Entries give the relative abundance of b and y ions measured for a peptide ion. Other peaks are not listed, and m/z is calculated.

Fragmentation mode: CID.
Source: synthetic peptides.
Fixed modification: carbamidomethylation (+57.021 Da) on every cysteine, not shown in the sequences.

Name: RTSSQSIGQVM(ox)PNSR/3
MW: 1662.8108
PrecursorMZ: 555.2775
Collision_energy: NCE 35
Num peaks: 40
173.098 4 b3²⁺
175.119 15 y1
216.614 1 b4²⁺
237.127 67 y4²⁺
258.156 6 b2
262.151 15 y2
280.643 1 b5²⁺
310.645 122 y5²⁺
324.159 32 b6²⁺
345.188 13 b3
360.179 165 y6²⁺
376.194 17 y3
380.701 83 b7²⁺
409.212 115 b8²⁺
424.208 63 y7²⁺
432.220 30 b4
452.719 242 y8²⁺
473.241 939 b9²⁺
473.247 939 y4
509.261 160 y9²⁺
522.775 999 b10²⁺
560.279 18 b5
596.293 722 b11²⁺
616.806 6 y11²⁺
620.282 605 y5
644.819 9 b12²⁺
647.311 109 b6
660.322 12 y12²⁺
701.841 41 b13²⁺
719.350 275 y6
745.357 45 b14²⁺
754.362 6 y14²⁺
760.395 239 b7
817.416 66 b8
847.409 97 y7
904.431 210 y8
945.475 109 b9
1017.515 10 y9
1044.543 68 b10
1191.579 33 b11

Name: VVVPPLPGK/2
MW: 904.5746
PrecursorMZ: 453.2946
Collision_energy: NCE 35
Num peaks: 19
147.113 1 y1
199.144 544 b2
204.134 2 y2
207.639 1 y4²⁺
256.166 3 y5²⁺
298.213 470 b3
301.187 45 y3
304.692 121 y6²⁺
354.226 606 y7²⁺
395.265 7 b4
403.760 8 y8²⁺
414.271 1 y4
511.324 49 y5
605.402 40 b6
608.377 999 y6
702.455 4 b7
707.445 704 y7
759.476 1 b8
806.513 8 y8

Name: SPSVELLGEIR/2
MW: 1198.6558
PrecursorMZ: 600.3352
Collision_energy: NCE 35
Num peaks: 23
175.119 11 y1
185.092 30 b2
272.124 71 b3
288.203 162 y2
294.179 4 y5²⁺
371.193 111 b4
415.243 6 y7²⁺
417.246 56 y3
474.267 541 y4
500.235 99 b5
508.293 34 y9²⁺
556.819 142 y10²⁺
587.351 319 y5
613.319 116 b6
700.435 341 y6
726.403 172 b7
783.425 26 b8
829.478 999 y7
912.467 114 b9
928.546 112 y8
1015.578 142 y9
1025.551 40 b10
1112.631 7 y10

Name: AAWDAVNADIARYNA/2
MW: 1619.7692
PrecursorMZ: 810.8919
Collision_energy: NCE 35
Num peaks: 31
329.161 27 b3
367.161 115 y3
444.188 54 b4
447.227 3 y8²⁺
504.249 8 y9²⁺
515.225 115 b5
523.262 379 y4
589.302 7 y11²⁺
594.299 378 y5
614.293 197 b6
627.815 376 b12²⁺
707.383 141 y6
709.347 315 b13²⁺
728.336 80 b7
739.855 183 y13²⁺
766.368 999 b14²⁺
775.373 81 y14²⁺
799.373 121 b8
822.410 264 y7
893.448 174 y8
914.400 101 b9
1007.490 461 y9
1027.484 207 b10
1098.521 274 b11
1106.559 164 y10
1177.596 66 y11
1254.623 490 b12
1292.623 49 y12
1417.686 219 b13
1478.702 3 y13
1549.739 1 y14

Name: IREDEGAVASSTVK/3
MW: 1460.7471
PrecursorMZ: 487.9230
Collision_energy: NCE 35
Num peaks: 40
147.113 9 y1
174.118 1 y3²⁺
200.121 3 b3²⁺
246.181 12 y2
257.635 2 b4²⁺
261.150 3 y5²⁺
270.192 19 b2
296.669 66 y6²⁺
322.156 6 b5²⁺
346.203 438 y7²⁺
347.229 59 y3
350.667 13 b6²⁺
381.721 32 y8²⁺
386.185 234 b7²⁺
399.235 6 b3
410.232 36 y9²⁺
434.261 104 y4
435.719 825 b8²⁺
471.238 415 b9²⁺
514.754 128 b10²⁺
521.293 455 y5
532.267 3 y11²⁺
558.270 27 b11²⁺
592.330 999 y6
596.788 4 y12²⁺
608.794 13 b12²⁺
643.305 32 b5
658.328 109 b13²⁺
674.839 18 y13²⁺
691.398 199 y7
700.326 36 b6
762.436 7 y8
771.363 486 b7
819.457 4 y9
870.432 56 b8
941.469 2 b9
948.500 1 y10
1028.501 1 b10
1115.533 1 b11
1216.580 1 b12

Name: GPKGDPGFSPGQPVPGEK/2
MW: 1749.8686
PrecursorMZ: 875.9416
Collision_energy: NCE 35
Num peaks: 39
276.155 5 y2
283.176 28 b3
333.177 19 y3
340.198 13 b4
430.230 377 y4
454.745 4 y9²⁺
455.225 473 b5
498.261 5 y10²⁺
499.241 2 b11²⁺
529.298 6 y5
552.278 7 b6
563.270 1 b12²⁺
571.796 1 y11²⁺
600.306 2 y12²⁺
609.299 18 b7
626.351 161 y6
661.330 6 b14²⁺
706.346 4 y14²⁺
738.367 19 b16²⁺
756.367 127 b8
798.904 236 y16²⁺
802.889 79 b17²⁺
843.400 215 b9
908.484 215 y9
940.452 7 b10
995.516 131 y10
997.474 22 b11
1125.532 187 b12
1142.584 27 y11
1199.605 22 y12
1222.585 7 b13
1296.658 999 y13
1321.654 525 b14
1411.685 33 y14
1418.706 4 b15
1468.707 64 y15
1475.728 5 b16
1596.802 7 y16
1604.770 12 b17

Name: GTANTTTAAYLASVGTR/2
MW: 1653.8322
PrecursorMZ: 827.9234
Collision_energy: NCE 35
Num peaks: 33
276.167 61 y2
333.188 286 y3
344.156 26 b4
432.257 262 y4
433.740 6 y8²⁺
445.204 63 b5
504.777 3 y10²⁺
519.289 999 y5
546.252 65 b6
590.326 851 y6
647.299 48 b7
656.349 29 y13²⁺
703.410 663 y7
713.370 35 y14²⁺
718.337 142 b8
748.889 38 y15²⁺
789.374 199 b9
799.413 27 y16²⁺
866.473 973 y8
937.510 933 y9
952.437 193 b10
1008.547 558 y10
1065.521 330 b11
1109.595 699 y11
1136.558 404 b12
1210.643 429 y12
1223.590 134 b13
1311.690 116 y13
1322.659 129 b14
1379.680 86 b15
1425.733 34 y14
1480.728 16 b16
1496.770 6 y15